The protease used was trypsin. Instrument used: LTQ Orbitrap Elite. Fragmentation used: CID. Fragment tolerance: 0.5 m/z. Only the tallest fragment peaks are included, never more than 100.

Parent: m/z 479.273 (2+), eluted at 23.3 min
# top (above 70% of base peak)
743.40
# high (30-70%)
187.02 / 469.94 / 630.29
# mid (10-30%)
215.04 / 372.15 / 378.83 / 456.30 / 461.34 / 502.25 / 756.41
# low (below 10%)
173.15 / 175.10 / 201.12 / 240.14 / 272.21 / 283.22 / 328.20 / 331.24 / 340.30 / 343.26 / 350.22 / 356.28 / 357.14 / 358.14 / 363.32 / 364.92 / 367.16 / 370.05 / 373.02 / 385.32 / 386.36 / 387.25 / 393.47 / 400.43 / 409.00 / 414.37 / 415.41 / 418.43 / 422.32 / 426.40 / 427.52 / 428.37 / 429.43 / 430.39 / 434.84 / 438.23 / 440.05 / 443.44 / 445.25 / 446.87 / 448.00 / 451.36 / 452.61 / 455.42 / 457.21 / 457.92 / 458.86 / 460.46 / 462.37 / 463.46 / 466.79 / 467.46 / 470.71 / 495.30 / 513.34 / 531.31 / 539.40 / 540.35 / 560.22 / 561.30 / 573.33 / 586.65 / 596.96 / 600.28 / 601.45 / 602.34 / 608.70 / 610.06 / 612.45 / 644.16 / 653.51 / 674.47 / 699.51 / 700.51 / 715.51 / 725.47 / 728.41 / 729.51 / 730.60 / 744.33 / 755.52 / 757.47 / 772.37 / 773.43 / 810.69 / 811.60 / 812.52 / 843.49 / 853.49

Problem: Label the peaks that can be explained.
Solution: 358.14 -> y3, 445.25 -> y4, 502.25 -> y5, 573.33 -> y6, 630.29 -> y7, 743.40 -> y8, 372.15 -> y8 2+, 215.04 -> b2, 328.20 -> b3, 385.32 -> b4, 456.30 -> b5, 513.34 -> b6, 600.28 -> b7, 725.47 -> y8-H2O, 438.23 -> b5-H2O, 495.30 -> b6-H2O, 187.02 -> a2, 469.94 -> parent-H2O 2+, 457.21 -> b5 13C, 601.45 -> b7 13C, 744.33 -> y8 13C

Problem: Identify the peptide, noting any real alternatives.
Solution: TIIGAGSPNK
Confidence: high
Alternatives: -

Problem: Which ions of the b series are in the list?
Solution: b2, b3, b4, b5, b6 and b7.